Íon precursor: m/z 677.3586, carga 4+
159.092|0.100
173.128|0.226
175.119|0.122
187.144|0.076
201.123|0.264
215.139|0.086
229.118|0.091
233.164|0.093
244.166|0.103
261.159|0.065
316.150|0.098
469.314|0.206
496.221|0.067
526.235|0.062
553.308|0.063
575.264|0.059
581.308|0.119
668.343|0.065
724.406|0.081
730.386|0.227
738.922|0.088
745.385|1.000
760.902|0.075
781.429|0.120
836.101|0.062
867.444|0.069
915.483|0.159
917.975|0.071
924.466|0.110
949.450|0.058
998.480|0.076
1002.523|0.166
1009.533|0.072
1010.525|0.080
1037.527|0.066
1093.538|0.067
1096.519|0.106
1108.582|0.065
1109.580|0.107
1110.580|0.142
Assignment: SLDLDISKTNVNGGAIALGHPLGGSGSR (90%)
Mods: none
Molecular formula: C114H192N36O40
Calculated mass: 2705.4097 Da
Error: -1.6 ppm
Bond coverage: 9 of 27
Observed mass: 2705.405 Da
What each peak is: a(2)+ 173.128, y(1)+ 175.119, b(2)+ 201.123, b(3)+ 316.150, y(8)+ 730.386, y(17)++ 760.902, y(26)+++ 836.101, y(9)+ 867.444, y(20)++ 917.975, y(10)+ 924.466, y(12)+ 1108.582

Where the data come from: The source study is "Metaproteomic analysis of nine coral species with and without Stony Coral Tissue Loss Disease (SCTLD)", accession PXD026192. Sample conditions: organism: Pseudodiploria strigosa; material: coral nubbin (tissue with skeleton). Proteins were cut into peptides with trypsin. Instrument: Orbitrap Fusion Lumos.